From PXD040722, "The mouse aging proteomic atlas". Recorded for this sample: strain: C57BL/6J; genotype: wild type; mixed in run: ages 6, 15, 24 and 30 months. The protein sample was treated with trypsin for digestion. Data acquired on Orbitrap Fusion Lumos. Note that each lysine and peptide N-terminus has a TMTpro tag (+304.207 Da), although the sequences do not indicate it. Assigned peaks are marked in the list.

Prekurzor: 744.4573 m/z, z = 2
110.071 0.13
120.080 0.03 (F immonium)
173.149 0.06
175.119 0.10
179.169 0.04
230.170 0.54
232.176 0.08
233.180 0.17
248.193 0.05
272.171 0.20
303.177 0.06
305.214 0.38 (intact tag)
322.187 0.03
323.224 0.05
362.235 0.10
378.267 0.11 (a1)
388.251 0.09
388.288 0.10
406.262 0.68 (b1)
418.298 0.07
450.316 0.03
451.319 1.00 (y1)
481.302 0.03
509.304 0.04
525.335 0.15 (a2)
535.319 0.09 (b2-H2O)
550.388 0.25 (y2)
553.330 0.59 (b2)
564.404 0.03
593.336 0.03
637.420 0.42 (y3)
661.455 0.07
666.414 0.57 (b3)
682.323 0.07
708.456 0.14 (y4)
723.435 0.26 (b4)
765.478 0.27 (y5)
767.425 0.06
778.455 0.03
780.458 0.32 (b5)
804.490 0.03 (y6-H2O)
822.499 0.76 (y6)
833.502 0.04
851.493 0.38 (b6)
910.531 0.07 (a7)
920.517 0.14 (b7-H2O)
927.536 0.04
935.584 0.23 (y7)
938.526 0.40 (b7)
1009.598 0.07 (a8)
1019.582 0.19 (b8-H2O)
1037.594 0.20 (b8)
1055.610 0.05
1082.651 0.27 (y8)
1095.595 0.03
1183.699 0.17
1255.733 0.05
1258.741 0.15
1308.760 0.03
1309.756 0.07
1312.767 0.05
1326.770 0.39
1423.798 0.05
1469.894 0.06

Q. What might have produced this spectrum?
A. TFLGGASVK (0.99)

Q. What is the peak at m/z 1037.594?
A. The signal at m/z 1037.594 corresponds to b8, namely the first 8 residues (TFLGGASV), charge 1+.